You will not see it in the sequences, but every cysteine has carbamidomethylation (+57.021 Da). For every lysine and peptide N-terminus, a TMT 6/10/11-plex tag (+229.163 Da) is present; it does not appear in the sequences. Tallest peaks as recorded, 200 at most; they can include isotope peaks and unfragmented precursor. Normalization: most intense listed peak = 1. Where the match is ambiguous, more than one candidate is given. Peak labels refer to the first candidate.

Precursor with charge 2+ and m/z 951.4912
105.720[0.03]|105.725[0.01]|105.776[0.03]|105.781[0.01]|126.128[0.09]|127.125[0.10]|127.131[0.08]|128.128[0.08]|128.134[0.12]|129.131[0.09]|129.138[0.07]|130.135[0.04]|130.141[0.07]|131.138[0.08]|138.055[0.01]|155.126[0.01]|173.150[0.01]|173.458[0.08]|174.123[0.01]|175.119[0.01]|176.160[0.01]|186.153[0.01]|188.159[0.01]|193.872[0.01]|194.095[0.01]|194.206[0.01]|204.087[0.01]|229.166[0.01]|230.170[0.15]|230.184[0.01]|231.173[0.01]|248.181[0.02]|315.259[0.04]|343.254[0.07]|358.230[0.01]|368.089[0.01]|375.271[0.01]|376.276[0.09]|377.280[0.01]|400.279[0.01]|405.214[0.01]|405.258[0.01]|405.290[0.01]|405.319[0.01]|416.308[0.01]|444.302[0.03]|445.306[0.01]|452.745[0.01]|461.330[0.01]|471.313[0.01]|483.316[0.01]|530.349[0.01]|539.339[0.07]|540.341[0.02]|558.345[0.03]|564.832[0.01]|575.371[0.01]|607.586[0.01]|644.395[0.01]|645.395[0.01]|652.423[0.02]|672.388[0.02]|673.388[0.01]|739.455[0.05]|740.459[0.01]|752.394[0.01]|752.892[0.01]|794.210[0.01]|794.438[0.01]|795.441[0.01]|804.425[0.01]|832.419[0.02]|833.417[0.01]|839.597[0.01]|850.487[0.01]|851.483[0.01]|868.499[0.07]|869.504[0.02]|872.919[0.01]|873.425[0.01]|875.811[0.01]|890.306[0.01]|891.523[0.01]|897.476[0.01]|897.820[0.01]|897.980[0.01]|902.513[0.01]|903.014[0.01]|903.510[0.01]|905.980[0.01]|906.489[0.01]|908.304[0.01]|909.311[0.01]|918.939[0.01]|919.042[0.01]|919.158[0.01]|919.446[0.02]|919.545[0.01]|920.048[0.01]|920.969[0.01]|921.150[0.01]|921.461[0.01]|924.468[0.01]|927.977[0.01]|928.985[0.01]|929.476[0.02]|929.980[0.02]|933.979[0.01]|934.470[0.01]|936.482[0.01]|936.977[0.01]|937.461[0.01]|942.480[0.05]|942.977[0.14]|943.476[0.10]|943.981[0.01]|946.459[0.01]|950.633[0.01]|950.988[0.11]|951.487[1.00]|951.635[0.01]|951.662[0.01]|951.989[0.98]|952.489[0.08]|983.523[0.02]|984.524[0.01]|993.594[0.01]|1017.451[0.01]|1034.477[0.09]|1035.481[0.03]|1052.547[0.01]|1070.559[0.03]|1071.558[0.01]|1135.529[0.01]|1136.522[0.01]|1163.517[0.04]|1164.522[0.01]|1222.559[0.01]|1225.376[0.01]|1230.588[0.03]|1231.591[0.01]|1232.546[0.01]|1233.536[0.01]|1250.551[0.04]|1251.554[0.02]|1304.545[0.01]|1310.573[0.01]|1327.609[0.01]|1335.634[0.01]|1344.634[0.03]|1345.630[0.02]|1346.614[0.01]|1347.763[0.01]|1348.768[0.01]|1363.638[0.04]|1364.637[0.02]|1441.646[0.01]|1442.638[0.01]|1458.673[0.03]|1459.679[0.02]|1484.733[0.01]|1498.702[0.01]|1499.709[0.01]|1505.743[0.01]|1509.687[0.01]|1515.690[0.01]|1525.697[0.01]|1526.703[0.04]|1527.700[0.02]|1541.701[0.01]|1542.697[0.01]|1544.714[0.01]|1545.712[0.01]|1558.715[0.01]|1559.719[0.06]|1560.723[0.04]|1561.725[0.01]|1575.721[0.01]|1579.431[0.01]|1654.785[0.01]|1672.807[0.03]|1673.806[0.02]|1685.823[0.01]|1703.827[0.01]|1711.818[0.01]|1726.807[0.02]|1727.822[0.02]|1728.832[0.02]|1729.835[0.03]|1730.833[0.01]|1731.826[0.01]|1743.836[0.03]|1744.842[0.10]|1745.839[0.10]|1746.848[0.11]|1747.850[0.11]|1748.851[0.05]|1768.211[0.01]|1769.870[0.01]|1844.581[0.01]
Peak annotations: y1 +K 376.276, y2 +Y 539.339, y3 +L 652.423, y4 +S 739.455, y5 +E 868.499, y6 +D 983.523, y7 +S 1070.559, y8 +C 1230.588, y9 +N 1344.634, y10 +N 1458.673, y11 +T 1559.719, b1 +L 343.254, b2 +T 444.302, b3 +N 558.345, b4 +N 672.388, b5 +C 832.419, b6 +S 919.446, b7 +D 1034.477, b8 +E 1163.517, b9 +S 1250.551, b10 +L 1363.638, b11 +Y 1526.703, y5-H2O 850.487, y7-H2O 1052.547, y9-NH3 1327.609, y10-NH3 1441.646, y11-H2O 1541.701, y11-NH3 1542.697, b7-NH3 1017.451, b9-H2O 1232.546, b9-NH3 1233.536, b10-NH3 1346.614, a1 315.259, a2 416.308, a3 530.349, a4 644.395, a5 804.425, a8 1135.529, a9 1222.559, a10 1335.634, a11 1498.702, parent-H2O(2+) 942.480, parent-NH3(2+) 942.977, parent(2+) 951.487, intact tag 230.170, tag reporter 126.128, tag reporter 127.125, tag reporter 127.131, tag reporter 128.128, tag reporter 128.134, tag reporter 129.131, tag reporter 129.138, tag reporter 130.135, tag reporter 130.141, tag reporter 131.138, intact tag M+1 231.173, y1 M+1 377.280, b2 M+1 445.306, y2 M+1 540.341, a4 M+1 645.395, b4 M+1 673.388, y4 M+1 740.459, b5 M+1 833.417, y5-H2O M+1 851.483, y5 M+1 869.504, parent-NH3(2+) M+1 943.476, parent-NH3(2+) M+2 943.981, parent(2+) M+1 951.989, parent(2+) M+2 952.489, y6 M+1 984.524, b7 M+1 1035.481, y7 M+1 1071.558, a8 M+1 1136.522, b8 M+1 1164.522, y8 M+1 1231.591, b9 M+1 1251.554, y9 M+1 1345.630, b10 M+1 1364.637, y10-NH3 M+1 1442.638, y10 M+1 1459.679, a11 M+1 1499.709, b11 M+1 1527.700, y11 M+1 1560.723, y11 M+2 1561.725
Likeliest peptide: LTNNCSDESLYK
Confidence: secure, 99%
Modifications: only the fixed ones
Molecular formula: C75[13C]8H134N18[15N]2O28S
Calculated monoisotopic mass: 1900.9606 Da
Precursor error: +3.8 ppm
Share of listed intensity explained: 76%
Backbone bonds with an ion: 11 of 11
From protein: Sperm-associated microtubule inner protein 10 (SPMIP10, Q6ZNM6)
Precursor neutral mass: 1900.968 Da
Residues whose order the peaks leave open: none

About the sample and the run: organism=Homo sapiens. The sample: material: sperm from semen; clinical group: normal. Enzyme: trypsin. These are HCD spectra acquired on Orbitrap Fusion.